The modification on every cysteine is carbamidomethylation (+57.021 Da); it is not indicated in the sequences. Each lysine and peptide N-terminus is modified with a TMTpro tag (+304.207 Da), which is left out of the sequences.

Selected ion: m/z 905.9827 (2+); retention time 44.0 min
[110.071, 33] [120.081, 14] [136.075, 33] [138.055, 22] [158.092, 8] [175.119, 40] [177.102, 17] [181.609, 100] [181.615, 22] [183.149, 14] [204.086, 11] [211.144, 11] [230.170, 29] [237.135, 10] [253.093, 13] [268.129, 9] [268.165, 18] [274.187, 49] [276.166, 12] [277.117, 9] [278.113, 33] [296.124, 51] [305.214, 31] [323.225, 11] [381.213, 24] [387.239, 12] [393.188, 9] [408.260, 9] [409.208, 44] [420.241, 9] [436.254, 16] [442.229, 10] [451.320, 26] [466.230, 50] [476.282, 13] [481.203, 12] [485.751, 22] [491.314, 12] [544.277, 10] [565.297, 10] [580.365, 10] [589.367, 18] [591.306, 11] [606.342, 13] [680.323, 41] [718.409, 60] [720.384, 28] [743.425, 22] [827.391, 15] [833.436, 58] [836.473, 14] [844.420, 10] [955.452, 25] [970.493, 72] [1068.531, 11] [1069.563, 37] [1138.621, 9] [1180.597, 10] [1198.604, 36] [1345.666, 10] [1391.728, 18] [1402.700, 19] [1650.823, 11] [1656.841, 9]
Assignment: MEDFQIYEK (99%)
Theoretical neutral mass: 1809.9468 Da
Mass error: +2.2 ppm
Intensity explained: 19%
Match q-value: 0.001
From protein: Guanine nucleotide exchange factor DBS (MCF2L, O15068)
Residues: 718-726
Species: Homo sapiens
Neutral mass: 1809.951 Da
Labelled peaks: imm F 120.081; imm Y 136.075; cleaved tag 305.214; a1 408.260; y4-NH3^2+ 420.241; b1 436.254; y1 451.320; b2 565.297; y2 580.365; b3 680.323; y3 743.425; b4 827.391; b5 955.452; b6 1068.531

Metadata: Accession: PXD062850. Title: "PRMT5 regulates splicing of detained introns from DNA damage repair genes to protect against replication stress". In terms of species, the sample is from Homo sapiens. Urea lysis, reduction and alkylation, chloroform-methanol precipitation, LysC/trypsin digestion, TMT labelling, basic pH reversed-phase fractionation (96 concatenated to 24, 12 analysed), LC-MS/MS on Orbitrap Eclipse. The sample: material: Merkel cell carcinoma cells. Peptides were produced with trypsin as the protease. Acquired on Orbitrap Eclipse with HCD.